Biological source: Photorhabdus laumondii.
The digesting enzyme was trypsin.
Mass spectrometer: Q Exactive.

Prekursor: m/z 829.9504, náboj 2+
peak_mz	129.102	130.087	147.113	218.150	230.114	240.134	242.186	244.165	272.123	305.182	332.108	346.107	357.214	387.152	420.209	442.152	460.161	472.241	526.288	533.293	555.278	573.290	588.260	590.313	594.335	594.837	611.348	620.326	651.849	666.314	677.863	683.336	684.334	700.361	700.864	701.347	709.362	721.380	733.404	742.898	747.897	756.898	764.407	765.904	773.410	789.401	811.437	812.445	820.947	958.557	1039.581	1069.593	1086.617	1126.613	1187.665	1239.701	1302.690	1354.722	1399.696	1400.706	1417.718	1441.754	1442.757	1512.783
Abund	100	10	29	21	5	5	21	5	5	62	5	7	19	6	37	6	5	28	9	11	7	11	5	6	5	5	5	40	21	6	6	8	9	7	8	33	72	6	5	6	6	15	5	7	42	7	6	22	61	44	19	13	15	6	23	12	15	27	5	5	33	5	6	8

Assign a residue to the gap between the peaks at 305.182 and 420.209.
Observed difference: 115.027. Matching residue: aspartate (D). Residue mass: 115.027.

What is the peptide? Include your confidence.
- LKDDTQKPISIDSAK (prob. 0.98)

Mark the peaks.
147.113: y1
218.150: y2
305.182: y3
420.209: y4
533.293: y5
620.326: y6
733.404: y7
958.557: y9
1086.617: y10
1187.665: y11
594.335: y11++
1302.690: y12
651.849: y12++
1417.718: y13
709.362: y13++
773.410: y14++
242.186: b2
357.214: b3
472.241: b4
573.290: b5
701.347: b6
1039.581: b9
1126.613: b10
1239.701: b11
1354.722: b12
677.863: b12++
1441.754: b13
721.380: b13++
1512.783: b14
756.898: b14++
129.102: y1-H2O
130.087: y1-NH3
1069.593: y10-NH3
1399.696: y13-H2O
700.361: y13-H2O++
764.407: y14-H2O++
555.278: b5-H2O
683.336: b6-H2O
811.437: b7-H2O
611.348: b11-H2O++
747.897: b14-H2O++
820.947: precursor-H2O++
230.114: internal-TQ
332.108: internal-DDT
460.161: internal-DDTQ
526.288: internal-PISID
594.837: y11++ isotope
700.864: y13-H2O++ isotope
1400.706: y13-H2O isotope
1442.757: b13 isotope

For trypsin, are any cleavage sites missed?
1 skipped, after K2.